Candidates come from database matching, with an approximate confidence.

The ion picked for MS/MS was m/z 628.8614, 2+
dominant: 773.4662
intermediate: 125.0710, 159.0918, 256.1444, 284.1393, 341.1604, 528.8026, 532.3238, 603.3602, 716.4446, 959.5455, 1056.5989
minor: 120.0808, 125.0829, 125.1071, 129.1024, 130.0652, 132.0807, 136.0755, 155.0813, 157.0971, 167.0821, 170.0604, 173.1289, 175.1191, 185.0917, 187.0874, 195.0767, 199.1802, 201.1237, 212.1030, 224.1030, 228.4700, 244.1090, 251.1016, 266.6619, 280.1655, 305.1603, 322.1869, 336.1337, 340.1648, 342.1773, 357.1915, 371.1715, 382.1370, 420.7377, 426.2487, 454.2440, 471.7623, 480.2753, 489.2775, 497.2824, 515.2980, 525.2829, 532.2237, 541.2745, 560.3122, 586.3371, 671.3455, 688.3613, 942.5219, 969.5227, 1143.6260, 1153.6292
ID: LSPWGLAPLFR 99%
Mods: none
Formula: C62H93N15O13
Calculated monoisotopic mass: 1255.7077 Da
Mass error: +0.4 ppm
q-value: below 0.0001
Protein: Proline-rich protein 14 (PRR14, Q9BWN1)
Species: Homo sapiens
Residues whose order the peaks leave open: P8-L9
Interpreted peaks: imm F at 120.08 | int(SP-CO) at 157.10 | imm W at 159.09 | int(SP-H2O) at 167.08 | a2 at 173.13 | y1 at 175.12 | int(SP) at 185.09 | b2 at 201.12 | int(WG) at 244.11 | int(PW-CO) at 256.14 | b3-H2O at 280.17 | int(PW) at 284.14 | y2-NH3 at 305.16 | y2 at 322.19 | int(PWG) at 341.16 | int(WGL) at 357.19 | int(SPW) at 371.17 | int(PWGL) at 454.24 | y8-NH3^2 at 471.76 | y8^2 at 480.28 | y4-NH3 at 515.30 | int(PWGLA) at 525.28 | y9^2 at 528.80 | y4 at 532.32 | b5 at 541.27 | y5-NH3 at 586.34 | y5 at 603.36 | y6 at 716.44 | y7 at 773.47 | y8-NH3 at 942.52 | y8 at 959.55 | y9 at 1056.60 | y10 at 1143.63

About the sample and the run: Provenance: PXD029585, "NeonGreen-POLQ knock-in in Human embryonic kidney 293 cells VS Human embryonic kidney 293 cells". This one is from Homo sapiens. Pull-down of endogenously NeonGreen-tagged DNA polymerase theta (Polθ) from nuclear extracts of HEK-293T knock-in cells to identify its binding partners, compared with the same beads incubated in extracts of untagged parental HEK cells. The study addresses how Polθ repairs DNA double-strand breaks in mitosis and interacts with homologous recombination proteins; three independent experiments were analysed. Sample conditions: strain: HEK-293T; material: nuclear extract; extract: mNeonGreen-Trap immunoprecipitation. The digestion used trypsin. Tandem mass spectra were obtained on Orbitrap Exploris 480 by means of HCD fragmentation.